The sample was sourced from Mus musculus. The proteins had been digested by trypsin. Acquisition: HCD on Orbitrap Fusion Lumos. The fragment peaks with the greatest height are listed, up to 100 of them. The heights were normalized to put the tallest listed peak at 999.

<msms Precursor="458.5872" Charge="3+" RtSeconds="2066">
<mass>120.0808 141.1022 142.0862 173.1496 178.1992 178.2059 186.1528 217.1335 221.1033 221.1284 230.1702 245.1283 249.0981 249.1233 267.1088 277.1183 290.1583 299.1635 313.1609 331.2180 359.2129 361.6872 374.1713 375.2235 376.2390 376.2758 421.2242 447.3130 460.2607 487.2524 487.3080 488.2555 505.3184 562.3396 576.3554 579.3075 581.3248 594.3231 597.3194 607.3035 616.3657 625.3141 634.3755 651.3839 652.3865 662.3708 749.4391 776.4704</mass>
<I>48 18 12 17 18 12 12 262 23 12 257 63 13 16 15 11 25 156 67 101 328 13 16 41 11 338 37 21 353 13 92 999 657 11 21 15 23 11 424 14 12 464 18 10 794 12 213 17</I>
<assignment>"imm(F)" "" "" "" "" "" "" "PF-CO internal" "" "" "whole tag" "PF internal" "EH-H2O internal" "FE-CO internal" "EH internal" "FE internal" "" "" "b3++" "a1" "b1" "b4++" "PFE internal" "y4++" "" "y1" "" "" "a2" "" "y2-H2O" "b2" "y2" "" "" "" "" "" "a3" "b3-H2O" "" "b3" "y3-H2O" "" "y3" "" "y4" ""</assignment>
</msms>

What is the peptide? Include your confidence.
#1 (+229.16)-EEHPFEK(+229.16) - very strong, 99%

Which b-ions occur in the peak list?
b1, b2, b3 and b4.

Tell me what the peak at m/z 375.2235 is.
The peak at m/z 375.2235 comes from y4++, that is, the last 4 residues (PFEK), charge 2+.

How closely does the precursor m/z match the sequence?
From the calculated m/z, 458.5870, an error of +0.4 ppm follows.